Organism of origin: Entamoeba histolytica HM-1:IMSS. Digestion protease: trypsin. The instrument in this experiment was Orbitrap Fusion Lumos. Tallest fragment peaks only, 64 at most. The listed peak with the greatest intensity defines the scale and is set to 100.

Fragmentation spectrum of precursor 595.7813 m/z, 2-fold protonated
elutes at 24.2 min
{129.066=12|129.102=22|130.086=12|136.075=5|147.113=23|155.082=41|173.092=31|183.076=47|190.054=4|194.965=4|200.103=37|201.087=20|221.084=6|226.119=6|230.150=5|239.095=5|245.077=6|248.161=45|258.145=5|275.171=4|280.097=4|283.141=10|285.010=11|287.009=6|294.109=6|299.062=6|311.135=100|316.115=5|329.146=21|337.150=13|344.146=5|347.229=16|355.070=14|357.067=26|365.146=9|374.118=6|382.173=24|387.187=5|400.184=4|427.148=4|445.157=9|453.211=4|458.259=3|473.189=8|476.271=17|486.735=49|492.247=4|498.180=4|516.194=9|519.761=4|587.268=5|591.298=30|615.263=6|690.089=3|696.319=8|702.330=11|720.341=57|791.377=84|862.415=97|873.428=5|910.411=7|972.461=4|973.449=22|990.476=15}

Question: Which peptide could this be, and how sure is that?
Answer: EAQAAEDEVTK
Confidence: 99%

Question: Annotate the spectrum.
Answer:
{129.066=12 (?)|129.102=22 (y1-H2O+)|130.086=12 (y1-NH3+)|136.075=5 (?)|147.113=23 (y1+)|155.082=41 (?)|173.092=31 (a2+)|183.076=47 (b2-H2O+)|190.054=4 (?)|194.965=4 (?)|200.103=37 (int AQ)|201.087=20 (b2+)|221.084=6 (?)|226.119=6 (?)|230.150=5 (y2-H2O+)|239.095=5 (?)|245.077=6 (int ED)|248.161=45 (y2+)|258.145=5 (?)|275.171=4 (?)|280.097=4 (?)|283.141=10 (?)|285.010=11 (?)|287.009=6 (?)|294.109=6 (?)|299.062=6 (?)|311.135=100 (b3-H2O+)|316.115=5 (int AED)|329.146=21 (b3+)|337.150=13 (?)|344.146=5 (int DEV)|347.229=16 (y3+)|355.070=14 (?)|357.067=26 (?)|365.146=9 (?)|374.118=6 (int EDE)|382.173=24 (b4-H2O+)|387.187=5 (y7-H2O++)|400.184=4 (b4+)|427.148=4 (?)|445.157=9 (int AEDE)|453.211=4 (b5-H2O+)|458.259=3 (y4-H2O+)|473.189=8 (int EDEV)|476.271=17 (y4+)|486.735=49 (y9-H2O++)|492.247=4 (?)|498.180=4 (?)|516.194=9 (?)|519.761=4 (?)|587.268=5 (prec-NH3++)|591.298=30 (y5+)|615.263=6 (?)|690.089=3 (?)|696.319=8 (?)|702.330=11 (y6-H2O+)|720.341=57 (y6+)|791.377=84 (y7+)|862.415=97 (y8+)|873.428=5 (?)|910.411=7 (?)|972.461=4 (y9-H2O+)|973.449=22 (y9-NH3+)|990.476=15 (y9+)}

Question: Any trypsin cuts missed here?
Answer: None were missed.